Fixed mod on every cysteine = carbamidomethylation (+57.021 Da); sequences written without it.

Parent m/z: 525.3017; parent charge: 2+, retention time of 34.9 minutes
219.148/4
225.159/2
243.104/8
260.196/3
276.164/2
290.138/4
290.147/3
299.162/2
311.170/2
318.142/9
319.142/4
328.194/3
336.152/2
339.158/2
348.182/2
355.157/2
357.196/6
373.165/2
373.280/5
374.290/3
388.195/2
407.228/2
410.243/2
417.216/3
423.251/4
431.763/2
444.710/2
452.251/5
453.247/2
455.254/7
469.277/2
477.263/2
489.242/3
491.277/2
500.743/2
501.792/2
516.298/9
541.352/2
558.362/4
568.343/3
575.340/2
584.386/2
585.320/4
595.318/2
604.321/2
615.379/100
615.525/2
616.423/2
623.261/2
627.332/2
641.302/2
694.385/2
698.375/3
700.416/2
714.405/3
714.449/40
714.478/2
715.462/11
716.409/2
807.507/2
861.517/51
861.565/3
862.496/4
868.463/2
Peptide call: STFVGNALLK
Assignment confidence: 99%
Other candidates: none found
Modified residues: none
Molecular formula: C48H80N12O14
Calculated mass: 1048.5917 Da
Share of listed intensity explained: 60%
Bond coverage: 6 of 9
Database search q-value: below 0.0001
Taxon: Caulobacter vibrioides
Measured neutral mass: 1048.589 Da
Specificity: one end was not made by the enzyme
Order taken from the database: S1-T2, N6-A7, L9-K10
Ion assignments:
  615.379 y6
  861.517 y8
  714.449 y7
  516.298 prec-H2O 2+
  318.142 b3-H2O
  373.280 y3
  558.362 y5
  417.216 b4-H2O
  260.196 y2
  336.152 b3

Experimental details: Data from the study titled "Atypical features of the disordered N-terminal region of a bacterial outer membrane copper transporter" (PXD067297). The sample analysed here came from Caulobacter vibrioides NA1000. Sample details: strain: NA1000; medium: PYE. Proteins were proteolysed with trypsin. MS instrument: timsTOF Pro.